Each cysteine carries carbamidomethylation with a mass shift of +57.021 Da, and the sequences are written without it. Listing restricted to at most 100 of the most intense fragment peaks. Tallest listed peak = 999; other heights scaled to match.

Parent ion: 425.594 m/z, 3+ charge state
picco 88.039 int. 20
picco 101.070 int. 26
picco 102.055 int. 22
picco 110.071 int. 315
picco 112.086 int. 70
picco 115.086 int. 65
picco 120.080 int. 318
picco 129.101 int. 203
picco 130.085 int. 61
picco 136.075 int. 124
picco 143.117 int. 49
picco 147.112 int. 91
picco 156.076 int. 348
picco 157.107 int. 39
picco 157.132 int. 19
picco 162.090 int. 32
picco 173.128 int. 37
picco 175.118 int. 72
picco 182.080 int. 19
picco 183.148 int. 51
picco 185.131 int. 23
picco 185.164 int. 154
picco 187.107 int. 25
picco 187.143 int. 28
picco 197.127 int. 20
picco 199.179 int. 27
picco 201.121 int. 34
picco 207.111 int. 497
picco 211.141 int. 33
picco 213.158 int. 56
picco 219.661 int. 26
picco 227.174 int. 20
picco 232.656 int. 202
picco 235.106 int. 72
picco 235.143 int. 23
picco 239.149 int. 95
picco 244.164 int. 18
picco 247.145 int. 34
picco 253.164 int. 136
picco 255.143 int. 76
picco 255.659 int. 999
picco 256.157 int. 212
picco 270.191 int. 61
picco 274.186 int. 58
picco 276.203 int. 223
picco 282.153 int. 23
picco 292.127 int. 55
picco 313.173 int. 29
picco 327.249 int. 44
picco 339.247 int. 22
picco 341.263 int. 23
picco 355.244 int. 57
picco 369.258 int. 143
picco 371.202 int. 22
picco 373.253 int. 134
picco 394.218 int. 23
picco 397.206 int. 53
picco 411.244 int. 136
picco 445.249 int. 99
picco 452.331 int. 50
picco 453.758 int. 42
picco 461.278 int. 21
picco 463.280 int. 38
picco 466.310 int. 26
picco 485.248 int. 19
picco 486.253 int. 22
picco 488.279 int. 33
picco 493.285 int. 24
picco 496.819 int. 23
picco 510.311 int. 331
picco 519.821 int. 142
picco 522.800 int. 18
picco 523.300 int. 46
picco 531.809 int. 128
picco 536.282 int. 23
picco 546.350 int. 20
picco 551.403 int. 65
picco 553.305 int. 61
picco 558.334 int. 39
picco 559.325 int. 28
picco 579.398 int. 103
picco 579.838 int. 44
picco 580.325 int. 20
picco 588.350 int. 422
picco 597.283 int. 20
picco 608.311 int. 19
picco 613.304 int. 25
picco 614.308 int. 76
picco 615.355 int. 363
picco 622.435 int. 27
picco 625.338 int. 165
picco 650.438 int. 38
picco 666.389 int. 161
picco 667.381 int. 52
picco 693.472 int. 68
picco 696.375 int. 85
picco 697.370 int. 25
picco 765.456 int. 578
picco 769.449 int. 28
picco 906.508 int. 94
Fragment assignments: 156.076 (y1) | 255.143 (y2) | 411.244 (y3) | 510.311 (y4) | 255.659 (y4++) | 625.338 (y5) | 313.173 (y5++) | 696.375 (y6) | 906.508 (y8) | 453.758 (y8++) | 531.809 (y9++) | 588.350 (y10++) | 213.158 (b2) | 369.258 (b3) | 185.131 (b3++) | 466.310 (b4) | 579.398 (b5) | 765.456 (b7) | 394.218 (y3-NH3) | 493.285 (y4-NH3) | 247.145 (y4-NH3++) | 608.311 (y5-NH3) | 445.249 (y8-NH3++) | 522.800 (y9-H2O++) | 523.300 (y9-NH3++) | 579.838 (y10-NH3++) | 185.164 (a2) | 341.263 (a3) | 551.403 (a5) | 183.148 (PL-CO internal) | 211.141 (PL internal) | 270.191 (LR internal) | 355.244 (VRV internal) | 371.202 (DVR internal) | 397.206 (PLAD internal) | 88.039 (immonium D) | 110.071 (immonium H) | 112.086 (immonium R-NH3)
Matches:
#1 VLRPLADVRVH [almost certain, 99%]
Elemental formula: C57H99N19O14; Theoretical neutral mass: 1273.7619 Da; Backbone bonds with an ion: 10 of 10; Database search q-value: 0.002

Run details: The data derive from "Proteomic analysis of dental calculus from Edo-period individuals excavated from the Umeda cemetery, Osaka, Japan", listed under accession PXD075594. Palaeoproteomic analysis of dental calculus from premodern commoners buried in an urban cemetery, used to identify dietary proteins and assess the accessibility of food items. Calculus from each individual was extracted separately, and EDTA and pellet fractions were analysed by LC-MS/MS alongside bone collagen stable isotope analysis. Proteins were cut into peptides with trypsin. Instrument: Q Exactive Plus; fragmentation: HCD.